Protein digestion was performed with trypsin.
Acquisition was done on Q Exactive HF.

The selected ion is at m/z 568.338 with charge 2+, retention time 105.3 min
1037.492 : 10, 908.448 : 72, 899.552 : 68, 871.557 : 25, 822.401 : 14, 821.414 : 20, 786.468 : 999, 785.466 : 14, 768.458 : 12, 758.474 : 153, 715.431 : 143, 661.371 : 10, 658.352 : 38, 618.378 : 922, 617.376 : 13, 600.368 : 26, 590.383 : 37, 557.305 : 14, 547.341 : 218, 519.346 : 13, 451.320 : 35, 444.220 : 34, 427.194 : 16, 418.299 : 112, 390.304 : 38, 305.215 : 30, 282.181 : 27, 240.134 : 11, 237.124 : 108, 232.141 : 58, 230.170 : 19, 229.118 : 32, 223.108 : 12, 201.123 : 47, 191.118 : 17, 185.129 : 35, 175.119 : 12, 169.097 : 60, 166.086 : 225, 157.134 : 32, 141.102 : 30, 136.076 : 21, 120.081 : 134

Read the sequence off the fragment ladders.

The precursor appears at m/z 568.338 with charge 2+; its neutral mass is 1134.661 Da.

From the N-terminus, the b series, with one proton (1.007) as its origin:
b1 418.299: +417.292 = L/I with the terminal +304.21
b2 547.341: +129.042 = E
b3 618.378: +71.037 = A
b4 715.431: +97.053 = P
b5 786.468: +71.037 = A
b6 899.552: +113.084 = L/I
Remaining mass between the last b ion and MH+ - H2O: 218.11 = tentatively A + F, order unknown

Sequence with mass gaps: (+304.21)-LEAPAL<218.11>. L is written for L/I.

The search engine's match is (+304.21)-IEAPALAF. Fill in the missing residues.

The gap of 218.11 is AF, calculated 218.106.
Whole peptide: calculated 1134.661 Da, measured 1134.661.

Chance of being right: 0.99
Labelled peaks: y1 at 166.086; y2 at 237.124; b1 at 418.299; b2 at 547.341; b3 at 618.378; b4 at 715.431; b5 at 786.468; b6 at 899.552; b3-H2O at 600.368; b5-H2O at 768.458; a1 at 390.304; a2 at 519.346; a3 at 590.383; a5 at 758.474; a6 at 871.557; internal AP-CO at 141.102; internal AL-CO at 157.134; internal AP at 169.097; internal AL at 185.129; internal APA at 240.134; internal PAL at 282.181; Imm-F at 120.081; cleaved tag at 305.215